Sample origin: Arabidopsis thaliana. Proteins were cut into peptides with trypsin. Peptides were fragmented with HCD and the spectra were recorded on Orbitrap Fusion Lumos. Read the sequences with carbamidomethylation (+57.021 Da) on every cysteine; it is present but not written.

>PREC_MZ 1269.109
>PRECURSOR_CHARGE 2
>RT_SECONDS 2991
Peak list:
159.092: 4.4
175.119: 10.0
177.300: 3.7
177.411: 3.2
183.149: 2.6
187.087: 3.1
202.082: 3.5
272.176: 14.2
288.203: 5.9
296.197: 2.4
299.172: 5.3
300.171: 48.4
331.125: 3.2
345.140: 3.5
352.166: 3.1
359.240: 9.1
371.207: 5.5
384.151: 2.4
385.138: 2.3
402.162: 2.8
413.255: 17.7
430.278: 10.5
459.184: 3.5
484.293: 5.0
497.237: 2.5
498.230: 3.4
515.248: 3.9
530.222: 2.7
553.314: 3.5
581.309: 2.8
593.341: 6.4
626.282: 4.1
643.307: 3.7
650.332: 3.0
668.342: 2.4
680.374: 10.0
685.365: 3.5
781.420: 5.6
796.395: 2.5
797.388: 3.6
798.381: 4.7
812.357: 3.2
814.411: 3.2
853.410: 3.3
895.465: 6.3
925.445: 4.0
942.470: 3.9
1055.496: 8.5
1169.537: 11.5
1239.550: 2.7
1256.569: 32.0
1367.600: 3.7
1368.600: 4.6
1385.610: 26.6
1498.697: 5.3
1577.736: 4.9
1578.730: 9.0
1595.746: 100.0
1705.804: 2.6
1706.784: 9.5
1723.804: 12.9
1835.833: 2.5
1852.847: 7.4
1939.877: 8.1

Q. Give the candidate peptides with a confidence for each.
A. LWLANSEQPIESNCNTSYAALR (high)

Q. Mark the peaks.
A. 1595.746 y14, 300.171 b2, 1256.569 y11, 1385.610 y12, 413.255 b3, 272.176 a2, 1723.804 y15, 1169.537 y10, 430.278 y4, 175.119 y1, 680.374 y6, 1706.784 y15-NH3, 359.240 y3, 1578.730 y14-NH3, 1055.496 y9, 1939.877 y17, 1852.847 y16, 593.341 y5, 895.465 y8, 288.203 y2, 781.420 y7, 371.207 internal WLA, 299.172 internal LAN, 1498.697 y13, 484.293 b4, 1577.736 y14-H2O, 798.381 y14^2, 1368.600 y12-H2O iso1, 159.092 immonium W, 925.445 b8-NH3, 942.470 b8, 1367.600 y12-H2O, 797.388 b7-NH3, 459.184 internal NSEQ, 345.140 internal SEQ, 685.365 b6, 202.082 internal NS, 853.410 y15-H2O^2, 814.411 b7, 331.125 internal NSE, 581.309 b5-NH3, 402.162 internal ANSE, 1239.550 y11-NH3, 1705.804 y15-H2O, 796.395 b7-H2O, 1835.833 y16-NH3, 668.342 b6-NH3

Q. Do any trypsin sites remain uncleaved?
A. Zero missed sites.